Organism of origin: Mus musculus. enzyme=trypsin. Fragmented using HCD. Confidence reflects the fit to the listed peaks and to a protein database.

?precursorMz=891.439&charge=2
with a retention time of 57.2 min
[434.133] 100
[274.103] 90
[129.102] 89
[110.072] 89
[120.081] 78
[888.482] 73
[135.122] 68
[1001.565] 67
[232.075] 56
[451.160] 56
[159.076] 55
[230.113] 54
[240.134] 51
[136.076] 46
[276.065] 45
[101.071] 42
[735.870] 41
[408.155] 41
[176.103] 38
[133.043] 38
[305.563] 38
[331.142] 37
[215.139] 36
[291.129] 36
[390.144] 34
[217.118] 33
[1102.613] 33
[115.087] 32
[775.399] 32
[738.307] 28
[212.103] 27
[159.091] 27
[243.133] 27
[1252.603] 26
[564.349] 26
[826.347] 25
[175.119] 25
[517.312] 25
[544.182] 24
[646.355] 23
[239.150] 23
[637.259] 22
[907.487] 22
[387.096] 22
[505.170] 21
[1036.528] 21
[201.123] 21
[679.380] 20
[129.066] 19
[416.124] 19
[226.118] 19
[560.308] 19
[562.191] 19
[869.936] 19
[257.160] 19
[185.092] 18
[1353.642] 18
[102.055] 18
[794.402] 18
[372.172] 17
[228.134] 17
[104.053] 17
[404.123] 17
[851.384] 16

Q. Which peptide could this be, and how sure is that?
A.
#1 KQFLEELLTTQC[Carbamidomethyl]DR[Deamidated] | 90%

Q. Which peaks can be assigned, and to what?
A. 176.103 is y1 +R[Deamidated] | 291.129 is y2 +D | 451.160 is y3 +C[Carbamidomethyl] | 257.160 is b2 +KQ | 517.312 is b4 +FL | 646.355 is b5 +E | 775.399 is b6 +E | 888.482 is b7 +L | 1001.565 is b8 +L | 1102.613 is b9 +T | 159.076 is y1-17 | 274.103 is y2-17 | 434.133 is y3-17 | 562.191 is y4-17 | 239.150 is b2-18 | 240.134 is b2-17 | 390.144 is internal TQC[Carbamidomethyl] | 404.123 is internal QC[Carbamidomethyl]D | 505.170 is internal TQC[Carbamidomethyl]D | 101.071 is Q immonium | 102.055 is E immonium | 120.081 is F immonium | 133.043 is C(cam) immonium

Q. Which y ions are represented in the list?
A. y1, y2 and y3.

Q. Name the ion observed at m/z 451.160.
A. m/z 451.160 is due to y3, that is, the last 3 residues (CDR), charge 1+.